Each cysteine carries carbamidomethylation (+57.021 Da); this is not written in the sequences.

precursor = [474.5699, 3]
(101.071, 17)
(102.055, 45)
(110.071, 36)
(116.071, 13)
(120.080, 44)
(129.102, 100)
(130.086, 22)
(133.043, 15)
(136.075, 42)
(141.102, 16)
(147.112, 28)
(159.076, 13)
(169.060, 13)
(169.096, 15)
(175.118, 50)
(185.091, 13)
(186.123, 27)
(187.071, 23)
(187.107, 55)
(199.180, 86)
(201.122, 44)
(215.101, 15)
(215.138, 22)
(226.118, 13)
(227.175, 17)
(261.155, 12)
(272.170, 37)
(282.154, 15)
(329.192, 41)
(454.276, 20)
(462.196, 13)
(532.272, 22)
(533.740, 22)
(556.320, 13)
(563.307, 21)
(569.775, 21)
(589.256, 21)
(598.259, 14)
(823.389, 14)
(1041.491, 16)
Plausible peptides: {"LLEGGETDKW(diox)NK": "40%"}
Precursor neutral mass: 1420.688 Da
Matched peaks:
y1 147.112
y2 261.155
y6 823.389
y9++ 533.740
y10++ 598.259
b2 227.175
y1-H2O 129.102
y1-NH3 130.086
y3-NH3 462.196
y10-H2O++ 589.256
a2 199.180
imm E 102.055

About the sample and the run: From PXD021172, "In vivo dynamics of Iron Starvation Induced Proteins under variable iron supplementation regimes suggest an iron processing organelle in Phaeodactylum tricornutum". The biological source of the sample is Phaeodactylum tricornutum. Sample details: material: cells. The proteins had been digested by trypsin. Measurements were performed with Q Exactive Plus as the instrument.